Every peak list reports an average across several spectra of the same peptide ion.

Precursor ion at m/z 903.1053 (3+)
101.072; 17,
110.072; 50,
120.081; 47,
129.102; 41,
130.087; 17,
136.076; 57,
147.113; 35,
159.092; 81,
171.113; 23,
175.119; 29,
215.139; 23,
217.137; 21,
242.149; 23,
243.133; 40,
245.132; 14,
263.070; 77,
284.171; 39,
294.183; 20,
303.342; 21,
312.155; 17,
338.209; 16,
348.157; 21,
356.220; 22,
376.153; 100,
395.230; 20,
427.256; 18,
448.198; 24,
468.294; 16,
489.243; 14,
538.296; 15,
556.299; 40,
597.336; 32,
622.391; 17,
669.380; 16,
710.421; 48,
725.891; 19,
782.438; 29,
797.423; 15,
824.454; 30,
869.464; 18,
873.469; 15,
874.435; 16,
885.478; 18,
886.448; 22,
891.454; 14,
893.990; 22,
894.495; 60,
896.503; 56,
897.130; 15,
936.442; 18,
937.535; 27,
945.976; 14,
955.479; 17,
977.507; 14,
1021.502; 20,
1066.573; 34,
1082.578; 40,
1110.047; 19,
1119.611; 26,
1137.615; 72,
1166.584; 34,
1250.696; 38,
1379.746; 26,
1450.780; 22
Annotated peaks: 376.153 is b3; 159.092 is Imm-W; 263.070 is b2; 136.076 is Imm-Y; 896.503 is y7; 110.072 is Imm-H; 710.421 is y6; 120.081 is Imm-F; 129.102 is y1-H2O; 243.133 is int IE; 1082.578 is y8; 284.171 is y2; 147.113 is y1; 1166.584 is y18++; 597.336 is y5; 448.198 is int FYH; 215.139 is int IE-CO; 886.448 is y14++; 348.157 is a3; 1110.047 is y17++; 936.442 is b7; 427.256 is int IEAL; 101.072 is Imm-Q; 130.087 is y1-NH3; 312.155 is b3-CH4SO; 468.294 is y4; 945.976 is y15-H2O++; 489.243 is b4
Interpretation: M[Oxidation]DIIFYHPTFDTQWWIEALHK 99%
Modified residues: oxidation on M1
Calculated monoisotopic mass: 2706.2941 Da
Intensity explained: 54%
Bond coverage: 11 of 20
Residues the ladder does not order: M1-D2, F5-H7, P8-Q13, A18-L19

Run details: The specimen is from Escherichia coli. Fragmentation type: HCD.